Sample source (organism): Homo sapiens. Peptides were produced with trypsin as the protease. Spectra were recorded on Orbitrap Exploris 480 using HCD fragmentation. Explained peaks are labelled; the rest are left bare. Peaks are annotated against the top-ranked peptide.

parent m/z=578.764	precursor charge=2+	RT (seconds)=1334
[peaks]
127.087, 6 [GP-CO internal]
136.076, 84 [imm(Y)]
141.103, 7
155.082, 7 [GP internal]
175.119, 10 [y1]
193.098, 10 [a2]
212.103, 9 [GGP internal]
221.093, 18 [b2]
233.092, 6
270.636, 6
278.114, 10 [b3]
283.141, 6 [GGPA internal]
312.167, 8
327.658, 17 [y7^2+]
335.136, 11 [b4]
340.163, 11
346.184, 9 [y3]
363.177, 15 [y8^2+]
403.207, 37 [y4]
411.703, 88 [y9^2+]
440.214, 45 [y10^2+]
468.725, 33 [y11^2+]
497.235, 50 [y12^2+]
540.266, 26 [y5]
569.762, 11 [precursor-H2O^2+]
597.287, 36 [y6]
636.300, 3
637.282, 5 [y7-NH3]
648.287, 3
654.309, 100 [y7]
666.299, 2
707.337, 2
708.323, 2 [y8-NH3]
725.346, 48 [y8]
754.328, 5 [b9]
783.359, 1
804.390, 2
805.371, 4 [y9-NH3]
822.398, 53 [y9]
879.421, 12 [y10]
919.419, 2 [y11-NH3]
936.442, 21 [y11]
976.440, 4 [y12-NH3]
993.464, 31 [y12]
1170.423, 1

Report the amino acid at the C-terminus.
Arginine (R).

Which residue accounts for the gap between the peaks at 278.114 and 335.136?
The peaks are 57.022 apart, matching glycine (G) with residue mass 57.021.

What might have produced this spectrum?
YGGGPAGGHGGNR - very strong